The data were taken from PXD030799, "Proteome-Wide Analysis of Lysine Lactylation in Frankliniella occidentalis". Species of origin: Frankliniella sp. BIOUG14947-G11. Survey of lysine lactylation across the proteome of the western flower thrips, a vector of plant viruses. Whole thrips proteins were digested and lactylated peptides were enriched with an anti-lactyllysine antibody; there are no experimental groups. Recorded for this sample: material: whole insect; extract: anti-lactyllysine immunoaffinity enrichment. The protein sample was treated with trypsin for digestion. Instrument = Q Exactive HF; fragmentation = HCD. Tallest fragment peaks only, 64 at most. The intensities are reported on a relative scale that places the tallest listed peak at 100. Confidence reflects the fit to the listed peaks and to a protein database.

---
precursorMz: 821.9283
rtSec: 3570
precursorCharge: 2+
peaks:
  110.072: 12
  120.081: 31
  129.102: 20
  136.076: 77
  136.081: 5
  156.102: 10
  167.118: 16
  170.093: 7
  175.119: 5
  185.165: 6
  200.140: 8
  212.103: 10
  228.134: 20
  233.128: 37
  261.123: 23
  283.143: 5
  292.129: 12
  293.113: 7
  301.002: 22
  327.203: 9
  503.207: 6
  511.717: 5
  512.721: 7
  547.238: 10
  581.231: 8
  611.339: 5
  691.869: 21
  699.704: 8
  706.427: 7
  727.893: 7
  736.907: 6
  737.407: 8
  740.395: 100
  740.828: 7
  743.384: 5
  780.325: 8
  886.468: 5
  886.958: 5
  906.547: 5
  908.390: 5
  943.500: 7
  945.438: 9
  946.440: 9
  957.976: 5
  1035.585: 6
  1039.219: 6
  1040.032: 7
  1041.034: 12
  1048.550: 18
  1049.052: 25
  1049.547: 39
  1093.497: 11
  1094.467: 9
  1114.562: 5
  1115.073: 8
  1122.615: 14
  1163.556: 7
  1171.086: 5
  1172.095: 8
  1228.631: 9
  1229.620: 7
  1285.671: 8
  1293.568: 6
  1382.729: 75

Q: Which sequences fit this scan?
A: YPPYSEK(lac)GLTFLR (0.90)

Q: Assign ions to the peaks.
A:
175.119  y1
706.427  y6
906.547  y7
1035.585  y8
1122.615  y9
1285.671  y10
1382.729  y11
691.869  y11(2+)
740.395  y12(2+)
261.123  b2
233.128  a2
120.081  immonium F
136.076  immonium Y

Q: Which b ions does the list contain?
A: b2.